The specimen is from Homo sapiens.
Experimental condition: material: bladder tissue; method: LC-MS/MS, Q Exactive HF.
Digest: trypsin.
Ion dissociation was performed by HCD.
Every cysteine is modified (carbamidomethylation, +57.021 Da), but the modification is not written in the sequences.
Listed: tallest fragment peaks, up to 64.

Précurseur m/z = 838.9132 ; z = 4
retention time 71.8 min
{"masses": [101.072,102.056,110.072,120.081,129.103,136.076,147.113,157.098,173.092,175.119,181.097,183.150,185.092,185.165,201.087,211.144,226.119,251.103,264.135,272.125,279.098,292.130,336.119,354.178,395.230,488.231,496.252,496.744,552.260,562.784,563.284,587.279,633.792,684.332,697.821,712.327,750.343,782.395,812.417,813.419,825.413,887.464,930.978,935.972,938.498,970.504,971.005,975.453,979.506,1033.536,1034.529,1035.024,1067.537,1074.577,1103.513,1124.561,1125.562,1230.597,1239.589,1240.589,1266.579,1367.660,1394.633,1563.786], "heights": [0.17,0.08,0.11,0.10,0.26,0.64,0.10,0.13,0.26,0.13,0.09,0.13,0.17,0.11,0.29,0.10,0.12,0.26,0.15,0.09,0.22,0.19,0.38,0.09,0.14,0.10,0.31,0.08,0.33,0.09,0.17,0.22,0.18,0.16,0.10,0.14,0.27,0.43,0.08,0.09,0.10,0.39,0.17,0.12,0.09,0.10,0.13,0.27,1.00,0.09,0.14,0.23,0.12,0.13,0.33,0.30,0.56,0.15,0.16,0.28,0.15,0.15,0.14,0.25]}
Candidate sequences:
#1 AEETRYPQQYQPSPLPVHYELLTDGYTR with an M+1 precursor (prob. 0.90)
Share of listed intensity explained: 74%
Backbone bonds with an ion: 18 of 27
From protein: Putative RNA-binding protein 15B (RBM15B, Q8NDT2)
Protein positions: 492-519
Organism: Homo sapiens
Precursor neutral mass: 3351.624 Da (M+1 peak)
Order not fixed by the main ion series: A1-E2, E3-R5, P7-Q8, P14-L15, P16-V17, T23-D24, G25-T27
Explained peaks: 979.506 y17^2, 136.076 immonium Y, 782.395 y13^2, 887.464 y15^2, 336.119 int(DGY), 1103.513 b9, 552.260 b9^2, 496.252 y4, 201.087 b2, 750.343 b6, 975.453 b8, 173.092 a2, 1563.786 y13, 1035.024 y18-NH3^2, 587.279 b5, 292.130 int(QY), 633.792 b10^2, 101.072 immonium Q, 930.978 y16^2, 185.092 int(PS), 684.332 y11^2, 1367.660 y11, 1230.597 y10, 264.135 int(QY-CO), 1266.579 b10, 1034.529 y18-H2O^2, 712.327 y6, 1394.633 b11, 395.230 int(PSPL), 971.005 y17-H2O^2 iso1, 183.150 int(PL-CO), 157.098 int(PS-CO), 175.119 y1, 226.119 int(PQ), 1067.537 y9, 110.072 immonium H, 211.144 int(PL), 697.821 b11^2, 825.413 y7, 488.231 b8^2, 970.504 y17-H2O^2, 354.178 int(PQQ), 938.498 y8, 102.056 immonium E